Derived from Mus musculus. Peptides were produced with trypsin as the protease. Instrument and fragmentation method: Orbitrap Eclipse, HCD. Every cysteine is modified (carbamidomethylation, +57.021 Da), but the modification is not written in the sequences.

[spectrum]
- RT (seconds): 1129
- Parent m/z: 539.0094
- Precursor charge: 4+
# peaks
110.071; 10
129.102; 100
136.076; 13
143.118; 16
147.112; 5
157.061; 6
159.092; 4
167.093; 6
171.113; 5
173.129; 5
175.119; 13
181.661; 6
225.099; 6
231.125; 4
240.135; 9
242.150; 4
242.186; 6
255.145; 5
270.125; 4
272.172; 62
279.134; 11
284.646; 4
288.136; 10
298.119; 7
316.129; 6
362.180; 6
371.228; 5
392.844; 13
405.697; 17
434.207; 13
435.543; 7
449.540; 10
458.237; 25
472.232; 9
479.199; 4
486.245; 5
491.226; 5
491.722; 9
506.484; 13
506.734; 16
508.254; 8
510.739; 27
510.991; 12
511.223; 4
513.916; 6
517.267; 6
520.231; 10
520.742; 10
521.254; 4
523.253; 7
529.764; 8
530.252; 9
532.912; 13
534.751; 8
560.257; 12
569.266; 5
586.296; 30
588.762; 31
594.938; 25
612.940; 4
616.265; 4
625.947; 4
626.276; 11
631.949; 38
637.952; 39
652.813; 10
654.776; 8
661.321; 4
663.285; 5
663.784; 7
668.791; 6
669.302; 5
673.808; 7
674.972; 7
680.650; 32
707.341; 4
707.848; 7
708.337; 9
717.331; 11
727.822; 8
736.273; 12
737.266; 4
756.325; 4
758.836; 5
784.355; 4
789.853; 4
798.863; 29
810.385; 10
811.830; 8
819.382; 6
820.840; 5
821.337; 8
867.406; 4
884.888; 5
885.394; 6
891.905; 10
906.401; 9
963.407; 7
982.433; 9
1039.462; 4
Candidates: unknown
Observed mass: 2152.008 Da